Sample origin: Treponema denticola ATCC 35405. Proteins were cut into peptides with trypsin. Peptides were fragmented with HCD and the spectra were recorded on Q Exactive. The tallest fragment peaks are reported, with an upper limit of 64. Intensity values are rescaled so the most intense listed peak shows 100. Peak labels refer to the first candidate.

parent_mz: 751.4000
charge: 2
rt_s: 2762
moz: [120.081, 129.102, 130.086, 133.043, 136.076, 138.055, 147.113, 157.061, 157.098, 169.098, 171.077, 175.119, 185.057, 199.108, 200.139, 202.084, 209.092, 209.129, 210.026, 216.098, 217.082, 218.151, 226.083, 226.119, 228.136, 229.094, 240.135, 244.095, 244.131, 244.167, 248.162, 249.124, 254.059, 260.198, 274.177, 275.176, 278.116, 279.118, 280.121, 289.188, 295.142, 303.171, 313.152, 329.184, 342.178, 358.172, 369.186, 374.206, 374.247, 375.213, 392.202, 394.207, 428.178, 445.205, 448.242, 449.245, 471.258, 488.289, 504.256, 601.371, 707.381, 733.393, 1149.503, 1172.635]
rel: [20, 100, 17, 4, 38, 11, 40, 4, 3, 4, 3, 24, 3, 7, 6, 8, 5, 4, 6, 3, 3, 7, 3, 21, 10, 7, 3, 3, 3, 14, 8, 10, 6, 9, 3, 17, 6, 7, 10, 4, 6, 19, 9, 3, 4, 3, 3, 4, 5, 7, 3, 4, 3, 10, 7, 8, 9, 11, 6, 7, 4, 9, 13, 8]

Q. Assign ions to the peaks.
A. 147.113 [y1 +K]; 260.198 [y2 +L]; 374.247 [y3 +N]; 488.289 [y4 +N]; 601.371 [y5 +L]; 1172.635 [y10]; 202.084 [b2 +SN]; 445.205 [b4 +KD]; 129.102 [y1-H2O]; 130.086 [y1-NH3]; 471.258 [y4-NH3]; 185.057 [b2-NH3]; 313.152 [b3-NH3]; 428.178 [b4-NH3]; 329.184 [internal-TNL]; 342.178 [internal-LNN]; 358.172 [internal-NKD]

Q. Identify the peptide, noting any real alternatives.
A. SNKDQTNLLNNLK, 99%

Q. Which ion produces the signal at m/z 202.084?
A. For m/z 202.084, the assignment is b2: the first 2 residues (SN), charge 1+.